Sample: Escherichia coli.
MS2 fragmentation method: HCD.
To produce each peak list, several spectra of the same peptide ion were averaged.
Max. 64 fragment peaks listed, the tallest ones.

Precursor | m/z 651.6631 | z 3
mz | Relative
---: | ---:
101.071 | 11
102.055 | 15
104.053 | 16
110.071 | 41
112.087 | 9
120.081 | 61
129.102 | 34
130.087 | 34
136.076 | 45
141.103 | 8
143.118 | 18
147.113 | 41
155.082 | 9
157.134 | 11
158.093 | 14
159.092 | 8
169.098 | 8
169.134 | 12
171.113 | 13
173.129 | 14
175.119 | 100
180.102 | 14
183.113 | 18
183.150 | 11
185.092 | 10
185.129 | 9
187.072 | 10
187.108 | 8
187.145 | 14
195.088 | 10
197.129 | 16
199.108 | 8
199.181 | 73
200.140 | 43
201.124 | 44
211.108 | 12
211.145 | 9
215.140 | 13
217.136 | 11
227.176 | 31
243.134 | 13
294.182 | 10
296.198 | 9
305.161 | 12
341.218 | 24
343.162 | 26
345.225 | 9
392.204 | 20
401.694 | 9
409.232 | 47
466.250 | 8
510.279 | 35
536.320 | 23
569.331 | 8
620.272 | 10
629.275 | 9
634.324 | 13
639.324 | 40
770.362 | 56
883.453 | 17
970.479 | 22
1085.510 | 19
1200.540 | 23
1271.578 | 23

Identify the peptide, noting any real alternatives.
LLNLDLADDSLMETPHR 99%

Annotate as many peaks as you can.
175.12: y1, 409.23: y3, 510.28: y4, 639.32: y5, 770.36: y6, 883.45: y7, 970.48: y8, 1085.51: y9, 1200.54: y10, 1271.58: y11, 227.18: b2, 341.22: b3, 569.33: b5, 158.09: y1-NH3, 392.20: y3-NH3, 199.18: a2, 157.13: LA-CO internal, 171.11: TP-CO internal, 173.13: SL-CO internal, 183.11: SL-H2O internal, 185.13: LA internal, 187.07: AD internal, 199.11: TP internal, 201.12: SL internal, 343.16: NLD internal, 102.06: immonium E, 104.05: immonium M, 110.07: immonium H, 112.09: immonium R-NH3